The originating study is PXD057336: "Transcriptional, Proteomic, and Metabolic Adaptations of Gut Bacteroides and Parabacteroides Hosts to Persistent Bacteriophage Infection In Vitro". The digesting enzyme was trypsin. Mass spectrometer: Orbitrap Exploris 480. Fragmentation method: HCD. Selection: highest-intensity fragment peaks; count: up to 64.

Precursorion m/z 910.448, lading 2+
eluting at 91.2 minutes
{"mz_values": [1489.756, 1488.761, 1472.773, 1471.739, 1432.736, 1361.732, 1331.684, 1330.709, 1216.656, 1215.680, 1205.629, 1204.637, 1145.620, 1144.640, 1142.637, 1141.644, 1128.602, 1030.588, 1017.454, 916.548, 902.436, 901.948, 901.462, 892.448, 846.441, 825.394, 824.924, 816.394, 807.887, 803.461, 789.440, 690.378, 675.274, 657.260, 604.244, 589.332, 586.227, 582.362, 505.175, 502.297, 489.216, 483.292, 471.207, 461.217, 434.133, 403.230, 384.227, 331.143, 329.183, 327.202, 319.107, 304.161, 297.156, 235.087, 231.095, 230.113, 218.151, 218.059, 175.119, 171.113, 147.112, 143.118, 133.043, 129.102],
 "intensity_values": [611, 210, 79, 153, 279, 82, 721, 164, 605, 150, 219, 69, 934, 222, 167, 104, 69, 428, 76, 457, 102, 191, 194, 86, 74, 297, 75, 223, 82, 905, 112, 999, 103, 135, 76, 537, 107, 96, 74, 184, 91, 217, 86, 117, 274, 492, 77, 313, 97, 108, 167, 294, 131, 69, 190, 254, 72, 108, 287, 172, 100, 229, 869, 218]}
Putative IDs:
1. GIC[+57.0215]GTDAN[+0.9840]NLLTSVVER (confidence 50%)
2. GLC[+57.0215]GTDAN[+0.9840]NLLTSVVER (confidence 50%)
Fragment ions, assuming the first: 175.12 is y_1, 304.16 is y_2, 403.23 is y_3, 502.30 is y_4, 589.33 is y_5, 690.38 is y_6, 803.46 is y_7, 916.55 is y_8, 1030.59 is y_9, 1145.62 is y_10, 1216.66 is y_11, 1331.68 is y_12, 1432.74 is y_13, 1489.76 is y_14, 825.39 is y_15++, 171.11 is b_2, 331.14 is b_3, 489.22 is b_5, 604.24 is b_6, 675.27 is b_7, 1128.60 is y_10-NH3, 1471.74 is y_14-H2O, 816.39 is y_15-H2O++, 471.21 is b_5-H2O, 586.23 is b_6-H2O, 657.26 is b_7-H2O, 143.12 is a_2, 461.22 is a_5, 218.06 is internal C[+57.0215]G, 319.11 is internal C[+57.0215]GT, 434.13 is internal C[+57.0215]GTD, 133.04 is imm(C(cam))